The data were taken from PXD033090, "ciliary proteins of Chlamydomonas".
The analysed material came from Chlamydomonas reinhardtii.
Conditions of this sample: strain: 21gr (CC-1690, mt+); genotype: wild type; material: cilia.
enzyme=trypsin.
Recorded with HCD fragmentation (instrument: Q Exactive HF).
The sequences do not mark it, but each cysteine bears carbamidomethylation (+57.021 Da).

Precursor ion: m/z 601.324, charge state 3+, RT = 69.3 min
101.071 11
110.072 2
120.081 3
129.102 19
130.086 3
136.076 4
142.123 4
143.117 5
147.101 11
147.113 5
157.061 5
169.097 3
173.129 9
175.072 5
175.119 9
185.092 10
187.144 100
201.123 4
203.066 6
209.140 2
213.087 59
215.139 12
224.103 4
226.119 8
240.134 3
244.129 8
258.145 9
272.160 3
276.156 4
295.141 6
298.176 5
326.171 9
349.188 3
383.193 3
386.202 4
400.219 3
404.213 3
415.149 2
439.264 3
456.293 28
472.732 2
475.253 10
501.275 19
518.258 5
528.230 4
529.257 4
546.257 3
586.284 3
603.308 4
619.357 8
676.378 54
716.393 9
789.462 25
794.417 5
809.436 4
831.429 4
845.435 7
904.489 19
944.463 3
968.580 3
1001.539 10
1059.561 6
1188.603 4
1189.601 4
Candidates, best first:
1) TIGVDKETLELQAQEK - 0.99
Chemical formula: C77H132N20O29 | Monoisotopic mass: 1800.9469 Da | Share of listed intensity explained: 37% | Bonds covered: 11 of 15 | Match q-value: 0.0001 | Neutral mass: 1800.950 Da | Residues whose order the peaks leave open: T1-I2, V4-K6, T8-L9
Annotated peaks: y1 = 147.113, y2 = 276.156, y3 = 404.213, y4 = 475.253, y5 = 603.308, y6 = 716.393, y7 = 845.435, y9 = 1059.561, y10 = 1188.603, y14^2+ = 794.417, b2 = 215.139, b3 = 272.160, y1-H2O = 129.102, y1-NH3 = 130.086, y2-H2O = 258.145, y3-H2O = 386.202, y5-NH3 = 586.284, a2 = 187.144, internal GVDK = 400.219, Q immonium = 101.071, y10 isotope = 1189.601
Likely also present: SDPDIGYPAIR [z=2] - y1 = 175.119, b2 = 203.066, b4 = 415.149, y4 = 456.293, b5 = 528.230, y5 = 619.357, y6 = 676.378, y7 = 789.462, y8 = 904.489, y9 = 1001.539